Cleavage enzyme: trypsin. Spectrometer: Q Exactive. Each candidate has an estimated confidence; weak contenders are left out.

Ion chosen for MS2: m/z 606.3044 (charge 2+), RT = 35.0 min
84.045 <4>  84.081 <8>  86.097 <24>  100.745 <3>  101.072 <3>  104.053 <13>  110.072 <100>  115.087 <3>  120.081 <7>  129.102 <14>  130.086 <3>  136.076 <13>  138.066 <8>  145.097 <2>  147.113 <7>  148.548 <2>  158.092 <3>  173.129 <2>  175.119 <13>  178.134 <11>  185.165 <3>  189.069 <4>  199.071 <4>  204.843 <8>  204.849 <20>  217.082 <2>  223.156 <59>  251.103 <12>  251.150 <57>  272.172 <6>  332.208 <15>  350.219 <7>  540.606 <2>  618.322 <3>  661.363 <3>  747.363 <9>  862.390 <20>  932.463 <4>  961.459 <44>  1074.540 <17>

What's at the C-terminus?
Residue: arginine (R).

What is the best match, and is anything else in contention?
HLVDENESLR, 99%

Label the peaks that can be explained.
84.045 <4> [imm E-H2O]  84.081 <8> [unknown]  86.097 <24> [imm L/I]  100.745 <3> [unknown]  101.072 <3> [unknown]  104.053 <13> [unknown]  110.072 <100> [imm H]  115.087 <3> [unknown]  120.081 <7> [unknown]  129.102 <14> [unknown]  130.086 <3> [unknown]  136.076 <13> [unknown]  138.066 <8> [unknown]  145.097 <2> [unknown]  147.113 <7> [unknown]  148.548 <2> [unknown]  158.092 <3> [y1-NH3]  173.129 <2> [unknown]  175.119 <13> [y1]  178.134 <11> [unknown]  185.165 <3> [unknown]  189.069 <4> [unknown]  199.071 <4> [int ES-H2O]  204.843 <8> [unknown]  204.849 <20> [unknown]  217.082 <2> [int ES]  223.156 <59> [a2]  251.103 <12> [unknown]  251.150 <57> [b2]  272.172 <6> [unknown]  332.208 <15> [b3-H2O]  350.219 <7> [b3]  540.606 <2> [unknown]  618.322 <3> [y5]  661.363 <3> [unknown]  747.363 <9> [y6]  862.390 <20> [y7]  932.463 <4> [unknown]  961.459 <44> [y8]  1074.540 <17> [y9]

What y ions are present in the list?
y1, y5, y6, y7, y8 and y9.

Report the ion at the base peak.
It is imm H at m/z 110.072: the immonium ion of histidine.

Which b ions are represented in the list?
b2 and b3.

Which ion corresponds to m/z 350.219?
The signal at m/z 350.219 is annotated b3: the first 3 residues (HLV), charge 1+.